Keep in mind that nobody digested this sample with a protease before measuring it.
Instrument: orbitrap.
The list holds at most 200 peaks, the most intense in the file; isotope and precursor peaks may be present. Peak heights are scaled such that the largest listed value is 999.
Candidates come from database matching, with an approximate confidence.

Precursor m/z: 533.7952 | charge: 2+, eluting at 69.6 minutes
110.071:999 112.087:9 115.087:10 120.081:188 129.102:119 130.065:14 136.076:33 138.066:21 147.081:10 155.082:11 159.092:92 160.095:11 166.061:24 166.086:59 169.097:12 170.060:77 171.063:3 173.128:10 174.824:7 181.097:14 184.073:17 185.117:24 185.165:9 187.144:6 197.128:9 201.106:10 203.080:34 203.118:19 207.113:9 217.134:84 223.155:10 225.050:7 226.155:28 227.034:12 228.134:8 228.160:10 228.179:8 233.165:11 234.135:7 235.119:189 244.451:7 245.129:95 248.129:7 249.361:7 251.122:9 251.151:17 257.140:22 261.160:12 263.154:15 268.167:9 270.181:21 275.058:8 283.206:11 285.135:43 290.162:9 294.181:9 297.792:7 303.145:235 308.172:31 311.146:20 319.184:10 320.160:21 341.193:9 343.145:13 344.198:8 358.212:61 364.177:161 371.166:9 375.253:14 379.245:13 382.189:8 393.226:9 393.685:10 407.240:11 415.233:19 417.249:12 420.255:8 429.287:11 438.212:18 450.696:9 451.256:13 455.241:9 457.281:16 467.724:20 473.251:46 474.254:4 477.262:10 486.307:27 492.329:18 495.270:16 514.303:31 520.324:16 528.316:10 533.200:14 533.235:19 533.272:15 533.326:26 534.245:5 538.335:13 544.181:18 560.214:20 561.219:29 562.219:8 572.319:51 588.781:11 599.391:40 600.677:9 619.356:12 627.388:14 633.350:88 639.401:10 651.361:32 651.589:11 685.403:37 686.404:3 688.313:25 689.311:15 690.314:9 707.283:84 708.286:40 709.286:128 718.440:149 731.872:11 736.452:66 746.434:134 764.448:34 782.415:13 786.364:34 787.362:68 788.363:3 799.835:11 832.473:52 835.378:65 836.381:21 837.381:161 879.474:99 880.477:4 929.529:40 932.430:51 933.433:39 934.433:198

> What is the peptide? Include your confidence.
* HPFLVGLHF, 99%

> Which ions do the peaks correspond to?
immonium H (110.071), immonium F (120.081), y1+ (166.086), int. PF-CO (217.134), int. LH-CO (223.155), int. FL-CO (233.165), b2+ (235.119), int. PF (245.129), int. LH (251.151), int. FL (261.160), int. LVG (270.181), y2-H2O+ (285.135), y2+ (303.145), int. GLH (308.172), int. PFL (358.212), b3-H2O+ (364.177), b3+ (382.189), int. VGLH (407.240), int. FLVG (417.249), b8++ (451.256), y4-H2O+ (455.241), int. PFLV (457.281), y4+ (473.251), y4+ isotope (474.254), b4-H2O+ (477.262), b4+ (495.270), int. PFLVG (514.303), y5+ (572.319), int. PFLVGL (627.388), b6-H2O+ (633.350), b6+ (651.361), y6+ (685.403), y6+ isotope (686.404), a7+ (736.452), b7-H2O+ (746.434), b7+ (764.448), y7+ (832.473), y8+ (929.529)

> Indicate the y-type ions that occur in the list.
y1, y2, y4, y5, y6, y7 and y8.